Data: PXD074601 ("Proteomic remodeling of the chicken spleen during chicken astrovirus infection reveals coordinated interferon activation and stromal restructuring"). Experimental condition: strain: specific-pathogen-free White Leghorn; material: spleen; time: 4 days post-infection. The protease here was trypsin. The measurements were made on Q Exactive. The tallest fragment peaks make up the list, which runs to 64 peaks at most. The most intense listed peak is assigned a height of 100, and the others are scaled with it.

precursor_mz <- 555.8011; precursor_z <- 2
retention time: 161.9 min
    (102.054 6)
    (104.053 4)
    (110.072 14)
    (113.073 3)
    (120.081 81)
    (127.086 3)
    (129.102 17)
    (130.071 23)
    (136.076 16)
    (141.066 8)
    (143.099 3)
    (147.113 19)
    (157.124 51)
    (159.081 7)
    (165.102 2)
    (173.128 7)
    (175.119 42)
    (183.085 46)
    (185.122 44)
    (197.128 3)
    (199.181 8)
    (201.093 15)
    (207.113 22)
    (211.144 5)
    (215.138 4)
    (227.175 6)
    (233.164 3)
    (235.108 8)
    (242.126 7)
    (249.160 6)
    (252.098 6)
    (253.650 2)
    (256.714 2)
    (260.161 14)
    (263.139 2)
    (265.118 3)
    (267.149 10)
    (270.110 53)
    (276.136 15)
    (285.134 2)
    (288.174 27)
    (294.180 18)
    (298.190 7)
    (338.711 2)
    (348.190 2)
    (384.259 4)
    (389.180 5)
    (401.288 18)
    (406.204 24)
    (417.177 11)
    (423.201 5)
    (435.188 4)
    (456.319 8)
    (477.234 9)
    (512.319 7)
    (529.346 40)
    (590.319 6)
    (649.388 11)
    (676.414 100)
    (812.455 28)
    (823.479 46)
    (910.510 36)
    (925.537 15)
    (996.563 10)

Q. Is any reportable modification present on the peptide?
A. Affirmative: acetylation on the N-terminus.

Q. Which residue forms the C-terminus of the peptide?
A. R, arginine.

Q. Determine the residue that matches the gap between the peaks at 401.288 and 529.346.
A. The match is glutamine (Q): gap 128.058, residue mass 128.059.

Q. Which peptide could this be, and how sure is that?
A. [Acetyl]-SASFFQLLR
Confidence in the match: 99%

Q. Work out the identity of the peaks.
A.
m/z 676.414: y5
m/z 120.081: imm F
m/z 270.110: b3-H2O
m/z 823.479: y6
m/z 175.119: y1
m/z 529.346: y4
m/z 910.510: y7
m/z 207.113: int. SF-CO
m/z 401.288: y3
m/z 276.136: int. FQ
m/z 417.177: b4-H2O
m/z 199.181: int. LL-CO
m/z 235.108: int. SF
m/z 512.319: y4-NH3
m/z 102.054: a1
m/z 227.175: int. LL
m/z 423.201: int. FFQ
m/z 435.188: b4
m/z 384.259: y3-NH3
m/z 338.711: y5²⁺
Probable second peptide in the scan: IAIYELLFK [z=2] - y1 147.113, y2 294.180, b5 590.319, y5 649.388, y6 812.455, y7 925.537